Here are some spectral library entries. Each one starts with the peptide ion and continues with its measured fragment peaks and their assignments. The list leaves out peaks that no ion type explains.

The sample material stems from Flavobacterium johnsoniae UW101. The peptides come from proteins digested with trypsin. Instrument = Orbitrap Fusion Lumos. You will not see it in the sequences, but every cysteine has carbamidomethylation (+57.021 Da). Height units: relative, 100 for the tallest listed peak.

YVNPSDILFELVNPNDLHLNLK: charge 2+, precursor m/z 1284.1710
[1063.584,100%] = y9;
[1177.626,63%] = y10;
[300.118,53%] = internal PSD;
[624.380,41%] = y5;
[413.201,39%] = internal PSDI;
[414.160,38%] = internal NPSD;
[235.143,36%] = a2;
[737.463,35%] = y6;
[1276.693,34%] = y11;
[1389.776,29%] = y12;
[1665.885,28%] = y14;
[377.180,26%] = b3;
[263.138,26%] = b2;
[526.285,25%] = internal PSDIL;
[1518.817,22%] = y13;
[1160.602,21%] = y10-NH3;
[374.238,21%] = y3;
[1778.967,19%] = y15;
[487.322,19%] = y4;
[690.354,19%] = internal PNDLHL;
[789.375,16%] = b7;
[577.270,16%] = internal PNDLH;
[1046.562,16%] = y9-NH3;
[676.290,13%] = b6;
[282.107,12%] = internal PSD-H2O;
[852.489,11%] = y7;
[1031.522,11%] = b9-H2O;
[478.275,11%] = internal LHLN
Confidence: secure, 99%

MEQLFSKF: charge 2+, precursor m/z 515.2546
[233.094,100%] = a2;
[216.133,86%] = internal SK;
[104.052,80%] = M immonium;
[381.211,53%] = y3;
[261.089,52%] = b2;
[528.279,50%] = y4;
[389.147,47%] = b3;
[294.180,45%] = y2;
[120.080,41%] = F immonium;
[752.396,33%] = y6-NH3;
[101.070,32%] = Q immonium;
[641.362,30%] = y5;
[898.460,25%] = y7;
[166.085,25%] = y1;
[363.201,21%] = y3-H2O;
[769.419,21%] = y6;
[258.107,20%] = internal EQ;
[751.406,18%] = y6-H2O;
[240.097,18%] = internal EQ-H2O;
[353.180,17%] = internal EQL-H2O;
[242.149,17%] = internal QL;
[389.216,15%] = internal QLF;
[198.123,15%] = internal SK-H2O;
[376.209,15%] = y6-H2O++;
[214.154,14%] = internal QL-CO;
[371.191,11%] = internal EQL;
[880.449,8%] = y7-H2O;
[261.159,6%] = internal LF;
[348.190,6%] = internal LFS;
[502.231,6%] = b4;
[510.268,5%] = y4-H2O
Confidence: secure, 99%